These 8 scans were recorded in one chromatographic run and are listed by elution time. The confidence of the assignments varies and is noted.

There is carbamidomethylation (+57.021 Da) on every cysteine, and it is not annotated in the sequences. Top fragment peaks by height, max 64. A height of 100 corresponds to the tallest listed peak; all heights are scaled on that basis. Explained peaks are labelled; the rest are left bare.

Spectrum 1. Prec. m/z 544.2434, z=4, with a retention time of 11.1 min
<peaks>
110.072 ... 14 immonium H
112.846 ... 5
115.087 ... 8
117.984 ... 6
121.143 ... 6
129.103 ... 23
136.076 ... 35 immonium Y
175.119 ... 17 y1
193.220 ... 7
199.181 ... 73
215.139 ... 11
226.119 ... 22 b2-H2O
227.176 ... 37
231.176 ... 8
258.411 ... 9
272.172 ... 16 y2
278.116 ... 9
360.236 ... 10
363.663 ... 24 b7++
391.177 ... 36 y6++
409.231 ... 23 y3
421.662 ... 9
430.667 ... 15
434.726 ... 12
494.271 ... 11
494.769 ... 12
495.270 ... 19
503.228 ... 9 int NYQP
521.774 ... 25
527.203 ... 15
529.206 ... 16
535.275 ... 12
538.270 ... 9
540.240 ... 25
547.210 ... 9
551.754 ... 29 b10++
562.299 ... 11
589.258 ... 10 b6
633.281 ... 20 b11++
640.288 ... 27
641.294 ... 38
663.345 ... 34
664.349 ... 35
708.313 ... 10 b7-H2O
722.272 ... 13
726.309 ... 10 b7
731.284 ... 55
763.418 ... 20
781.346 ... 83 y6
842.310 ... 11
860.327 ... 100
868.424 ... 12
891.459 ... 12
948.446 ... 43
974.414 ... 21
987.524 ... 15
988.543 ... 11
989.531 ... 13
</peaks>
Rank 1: KDGSSNHVYNYQPCDHPR 90%
Molecular formula: C91H132N30O31S | Theoretical neutral mass: 2172.9395 Da
Likely interfering peptide: M(+15.99)HNQIPQVTSDGKR/3 at m/z 542.94, with y3 360.236, b4 527.203, y5 562.299, b5 640.288, y6 663.345, y9 987.524

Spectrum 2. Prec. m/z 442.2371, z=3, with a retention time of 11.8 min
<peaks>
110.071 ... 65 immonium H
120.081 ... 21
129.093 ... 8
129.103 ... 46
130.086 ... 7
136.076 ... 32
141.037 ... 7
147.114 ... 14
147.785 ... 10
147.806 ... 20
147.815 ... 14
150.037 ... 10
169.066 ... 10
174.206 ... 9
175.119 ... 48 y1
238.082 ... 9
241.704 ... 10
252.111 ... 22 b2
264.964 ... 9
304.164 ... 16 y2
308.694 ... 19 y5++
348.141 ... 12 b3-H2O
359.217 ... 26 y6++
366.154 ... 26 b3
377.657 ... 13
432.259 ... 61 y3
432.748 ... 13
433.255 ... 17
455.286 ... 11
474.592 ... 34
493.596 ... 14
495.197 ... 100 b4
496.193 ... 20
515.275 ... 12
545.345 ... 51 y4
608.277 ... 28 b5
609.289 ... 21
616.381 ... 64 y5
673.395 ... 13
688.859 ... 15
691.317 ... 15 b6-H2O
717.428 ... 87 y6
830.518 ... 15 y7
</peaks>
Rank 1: HNNEITALKER 99%
Molecular formula: C55H93N19O19 | Theoretical neutral mass: 1323.6895 Da

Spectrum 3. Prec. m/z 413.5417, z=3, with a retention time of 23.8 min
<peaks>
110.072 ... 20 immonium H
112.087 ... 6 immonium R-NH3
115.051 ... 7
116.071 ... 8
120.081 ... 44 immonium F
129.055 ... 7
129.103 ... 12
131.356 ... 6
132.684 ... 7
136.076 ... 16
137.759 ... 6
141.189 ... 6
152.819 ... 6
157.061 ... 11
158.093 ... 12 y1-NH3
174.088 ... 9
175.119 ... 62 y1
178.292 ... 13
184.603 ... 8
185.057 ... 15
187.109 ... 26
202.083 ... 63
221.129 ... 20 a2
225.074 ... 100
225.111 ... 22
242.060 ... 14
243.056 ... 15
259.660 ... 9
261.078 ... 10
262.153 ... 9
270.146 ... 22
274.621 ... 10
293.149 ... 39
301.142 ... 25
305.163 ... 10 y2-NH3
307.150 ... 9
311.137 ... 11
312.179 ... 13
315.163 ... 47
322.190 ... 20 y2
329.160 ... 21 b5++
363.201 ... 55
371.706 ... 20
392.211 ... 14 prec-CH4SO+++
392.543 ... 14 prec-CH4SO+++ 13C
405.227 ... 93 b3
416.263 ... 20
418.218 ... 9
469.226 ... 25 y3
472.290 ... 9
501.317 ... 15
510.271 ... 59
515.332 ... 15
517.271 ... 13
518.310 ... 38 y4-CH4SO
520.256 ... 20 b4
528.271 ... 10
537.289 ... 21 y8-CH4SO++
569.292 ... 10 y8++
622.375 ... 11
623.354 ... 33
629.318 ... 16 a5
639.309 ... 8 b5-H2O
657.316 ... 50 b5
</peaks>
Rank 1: TFRDHIM(+15.99)FR 99%
Molecular formula: C55H83N17O14S | Theoretical neutral mass: 1237.6026 Da

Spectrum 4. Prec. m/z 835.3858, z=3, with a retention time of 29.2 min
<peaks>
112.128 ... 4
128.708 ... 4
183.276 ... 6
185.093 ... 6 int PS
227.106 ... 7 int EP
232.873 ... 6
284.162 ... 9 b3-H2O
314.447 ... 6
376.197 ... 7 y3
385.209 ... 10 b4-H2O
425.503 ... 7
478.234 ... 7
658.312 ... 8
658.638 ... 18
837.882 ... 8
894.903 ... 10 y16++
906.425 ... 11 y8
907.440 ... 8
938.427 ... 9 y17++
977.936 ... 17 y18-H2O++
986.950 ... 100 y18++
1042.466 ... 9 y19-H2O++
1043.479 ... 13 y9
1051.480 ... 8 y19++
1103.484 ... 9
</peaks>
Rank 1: LSTTEPSDDDTVSLHSQVSESNR 90%
Molecular formula: C100H162N30O45 | Theoretical neutral mass: 2503.1310 Da

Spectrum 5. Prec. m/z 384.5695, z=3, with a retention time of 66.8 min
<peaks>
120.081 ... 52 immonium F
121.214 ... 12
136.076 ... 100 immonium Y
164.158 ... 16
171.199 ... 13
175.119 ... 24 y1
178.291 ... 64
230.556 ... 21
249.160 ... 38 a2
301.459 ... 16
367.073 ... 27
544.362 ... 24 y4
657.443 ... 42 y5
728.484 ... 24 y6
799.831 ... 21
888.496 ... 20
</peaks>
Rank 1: YLFALQLKR 98%
Molecular formula: C56H90N14O12 | Theoretical neutral mass: 1150.6863 Da

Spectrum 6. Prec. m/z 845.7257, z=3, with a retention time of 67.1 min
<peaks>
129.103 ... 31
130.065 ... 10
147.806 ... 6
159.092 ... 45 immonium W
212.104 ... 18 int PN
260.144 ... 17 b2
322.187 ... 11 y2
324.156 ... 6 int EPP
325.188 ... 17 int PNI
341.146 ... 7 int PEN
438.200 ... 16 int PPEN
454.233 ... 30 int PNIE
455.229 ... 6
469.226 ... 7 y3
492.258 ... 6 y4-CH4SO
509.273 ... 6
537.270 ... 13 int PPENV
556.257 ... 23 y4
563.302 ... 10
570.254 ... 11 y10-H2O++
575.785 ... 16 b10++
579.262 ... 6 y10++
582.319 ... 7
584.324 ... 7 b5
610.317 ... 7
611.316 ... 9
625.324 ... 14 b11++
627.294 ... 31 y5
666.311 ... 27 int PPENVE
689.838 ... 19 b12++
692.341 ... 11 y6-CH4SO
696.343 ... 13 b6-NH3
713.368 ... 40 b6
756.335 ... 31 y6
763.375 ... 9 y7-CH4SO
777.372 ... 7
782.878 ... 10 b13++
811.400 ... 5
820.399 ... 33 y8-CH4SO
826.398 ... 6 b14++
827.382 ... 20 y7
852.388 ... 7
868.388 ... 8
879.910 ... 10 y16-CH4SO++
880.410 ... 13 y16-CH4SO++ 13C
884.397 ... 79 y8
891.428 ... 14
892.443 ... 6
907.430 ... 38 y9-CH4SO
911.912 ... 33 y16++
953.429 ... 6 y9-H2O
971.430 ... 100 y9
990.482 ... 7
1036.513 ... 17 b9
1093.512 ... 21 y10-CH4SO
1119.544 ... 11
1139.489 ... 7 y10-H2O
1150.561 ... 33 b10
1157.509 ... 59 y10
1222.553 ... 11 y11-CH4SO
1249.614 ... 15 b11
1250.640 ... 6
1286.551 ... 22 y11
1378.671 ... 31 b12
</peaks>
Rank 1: MKPNIEPPENVEWSGAEASM(+15.99)FR 99%
Molecular formula: C110H167N29O36S2 | Theoretical neutral mass: 2534.1570 Da

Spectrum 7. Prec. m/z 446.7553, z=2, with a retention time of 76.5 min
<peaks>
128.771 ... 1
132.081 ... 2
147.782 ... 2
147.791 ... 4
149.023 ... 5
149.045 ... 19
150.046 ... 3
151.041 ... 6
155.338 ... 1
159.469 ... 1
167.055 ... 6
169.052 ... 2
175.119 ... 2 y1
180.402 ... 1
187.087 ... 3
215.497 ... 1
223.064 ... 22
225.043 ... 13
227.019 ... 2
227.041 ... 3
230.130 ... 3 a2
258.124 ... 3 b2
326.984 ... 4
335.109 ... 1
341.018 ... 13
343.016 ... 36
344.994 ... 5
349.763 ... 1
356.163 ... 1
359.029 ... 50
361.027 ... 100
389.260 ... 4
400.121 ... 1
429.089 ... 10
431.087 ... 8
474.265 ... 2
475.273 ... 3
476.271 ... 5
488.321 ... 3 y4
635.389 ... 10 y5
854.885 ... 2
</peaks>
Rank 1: AWFVLTR 90%
Molecular formula: C44H65N11O9 | Theoretical neutral mass: 891.4967 Da

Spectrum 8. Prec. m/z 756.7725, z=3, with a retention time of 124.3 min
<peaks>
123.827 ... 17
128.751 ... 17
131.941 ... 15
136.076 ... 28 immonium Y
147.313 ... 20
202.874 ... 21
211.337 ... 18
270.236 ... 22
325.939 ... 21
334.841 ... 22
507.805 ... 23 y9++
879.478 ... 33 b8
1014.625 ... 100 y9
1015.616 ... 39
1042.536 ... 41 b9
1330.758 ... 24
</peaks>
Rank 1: FYAKGALQYLVPILTQTLTK 60%

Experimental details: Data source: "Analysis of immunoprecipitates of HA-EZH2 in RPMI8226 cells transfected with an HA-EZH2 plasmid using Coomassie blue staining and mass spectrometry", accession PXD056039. Sample organism: Homo sapiens. The sample: strain: RPMI8226; material: myeloma cell line immunoprecipitate; genotype: transfected with HA-EZH2 plasmid; treatment: anti-HA immunoprecipitation (bait HA-EZH2); extract: anti-HA immunoprecipitate, SDS-PAGE gel band, trypsin digest. Protease used: trypsin. The fragmentation method was HCD, and the measurements were made on LTQ Orbitrap.